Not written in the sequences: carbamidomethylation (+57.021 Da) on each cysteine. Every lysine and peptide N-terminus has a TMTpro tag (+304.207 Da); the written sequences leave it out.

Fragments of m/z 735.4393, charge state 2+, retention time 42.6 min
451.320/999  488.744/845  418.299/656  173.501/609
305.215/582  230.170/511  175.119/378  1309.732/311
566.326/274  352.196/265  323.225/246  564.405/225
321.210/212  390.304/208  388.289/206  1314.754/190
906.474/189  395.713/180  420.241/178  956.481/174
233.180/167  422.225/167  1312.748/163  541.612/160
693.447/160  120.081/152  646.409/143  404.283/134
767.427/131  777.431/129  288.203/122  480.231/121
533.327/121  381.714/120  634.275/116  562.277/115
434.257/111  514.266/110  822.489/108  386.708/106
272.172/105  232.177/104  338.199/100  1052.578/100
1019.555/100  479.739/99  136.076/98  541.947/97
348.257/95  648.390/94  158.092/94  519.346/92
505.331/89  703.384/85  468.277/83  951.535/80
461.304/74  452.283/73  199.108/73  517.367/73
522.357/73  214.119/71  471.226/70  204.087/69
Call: LTEEELK
Chance of being right: 0.45
Other possibilities: ITEEELK, probability 0.45; LTEEEIK, probability 0.10
I/L variants: identical fragment masses.
Precursor neutral mass: 1468.864 Da
Explained peaks, assuming the first: 451.320 -> y1 | 564.405 -> y2 | 693.447 -> y3 | 822.489 -> y4 | 951.535 -> y5 | 1052.578 -> y6 | 418.299 -> b1 | 519.346 -> b2 | 648.390 -> b3 | 777.431 -> b4 | 906.474 -> b5 | 1019.555 -> b6 | 390.304 -> a1 | 305.215 -> cleaved tag

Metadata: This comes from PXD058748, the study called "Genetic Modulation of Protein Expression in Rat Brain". The material is from Rattus norvegicus. Recorded for this sample: material: whole brain. Protease: trypsin. Peptides were fragmented with HCD and the spectra were recorded on Orbitrap Fusion.